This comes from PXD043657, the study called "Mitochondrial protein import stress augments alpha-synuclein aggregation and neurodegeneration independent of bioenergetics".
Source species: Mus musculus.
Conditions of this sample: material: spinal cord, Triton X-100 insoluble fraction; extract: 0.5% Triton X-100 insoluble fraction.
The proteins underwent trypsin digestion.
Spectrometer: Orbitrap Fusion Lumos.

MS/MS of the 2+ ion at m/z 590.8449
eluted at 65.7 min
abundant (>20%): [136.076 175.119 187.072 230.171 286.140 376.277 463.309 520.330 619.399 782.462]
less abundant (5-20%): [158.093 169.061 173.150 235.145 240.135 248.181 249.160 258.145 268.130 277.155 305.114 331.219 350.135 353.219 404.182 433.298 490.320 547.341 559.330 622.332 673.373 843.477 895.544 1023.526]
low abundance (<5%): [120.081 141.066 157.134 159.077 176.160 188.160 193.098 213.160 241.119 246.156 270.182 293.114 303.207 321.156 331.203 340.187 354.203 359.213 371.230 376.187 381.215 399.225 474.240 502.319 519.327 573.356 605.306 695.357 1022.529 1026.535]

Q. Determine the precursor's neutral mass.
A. 1179.675 Da, calculated as (m/z − 1.00728) × 2.

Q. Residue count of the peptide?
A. Length: 9 residues.

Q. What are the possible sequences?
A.
1. EGVLYVGSK(+229.16), 99%

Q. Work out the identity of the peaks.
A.
mz,ion
520.330,y3
230.171,tag ion
619.399,y4
136.076,immonium Y
376.277,y1
187.072,b2
782.462,y5
286.140,b3
463.309,y2
249.160,internal LY-CO
169.061,b2-H2O
277.155,internal LY
268.130,b3-H2O
258.145,a3
895.544,y6
502.319,y3-H2O
371.230,a4
399.225,b4
270.182,internal GVL
381.215,b4-H2O
213.160,internal VL
159.077,a2